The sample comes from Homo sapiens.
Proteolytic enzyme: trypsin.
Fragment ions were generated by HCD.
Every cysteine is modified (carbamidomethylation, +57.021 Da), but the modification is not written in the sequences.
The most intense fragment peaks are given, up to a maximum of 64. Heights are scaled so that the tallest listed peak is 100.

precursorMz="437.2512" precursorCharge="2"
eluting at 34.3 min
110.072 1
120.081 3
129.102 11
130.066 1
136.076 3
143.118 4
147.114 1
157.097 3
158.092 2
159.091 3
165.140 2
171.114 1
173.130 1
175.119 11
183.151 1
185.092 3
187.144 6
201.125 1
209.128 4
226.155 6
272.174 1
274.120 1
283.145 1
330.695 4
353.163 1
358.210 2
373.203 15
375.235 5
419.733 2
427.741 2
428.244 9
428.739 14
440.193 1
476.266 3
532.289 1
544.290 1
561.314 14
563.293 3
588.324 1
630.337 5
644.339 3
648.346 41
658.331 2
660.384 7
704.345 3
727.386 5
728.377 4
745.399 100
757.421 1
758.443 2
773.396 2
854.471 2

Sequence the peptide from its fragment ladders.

The precursor's neutral mass is 872.488 Da, given m/z 437.2512 and charge 2+.

With water plus a proton (19.018) as the starting point, the y ladder from the C-terminus reads:
y1 175.119: +156.101 = R
y3 375.235: +200.116 = a mass that would fit L/I + S, or T + V
y4 561.314: +186.079 = W
y5 648.346: +87.032 = S
y6 745.399: +97.053 = P
Gap between the last y ion and the whole peptide (MH+): 128.10 = K

So far the sequence reads KPSW(200.116 Da)R, with masses in place of the unread parts.

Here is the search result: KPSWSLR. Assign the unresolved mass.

Gap 200.116 -> SL (200.116)
Calculated mass 872.487 Da; observed 872.488 Da.

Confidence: 99%
Fragment annotation: 157.097 [PS-CO internal] | 158.092 [y1-NH3] | 159.091 [immonium W] | 173.130 [SL-CO internal] | 175.119 [y1] | 185.092 [PS internal] | 201.125 [SL internal] | 209.128 [b2-NH3] | 226.155 [b2] | 274.120 [SW internal] | 358.210 [y3-NH3] | 373.203 [y6++] | 375.235 [y3] | 428.244 [prec-H2O++] | 428.739 [prec-NH3++] | 544.290 [y4-NH3] | 561.314 [y4] | 630.337 [y5-H2O] | 648.346 [y5] | 727.386 [y6-H2O] | 728.377 [y6-NH3] | 745.399 [y6]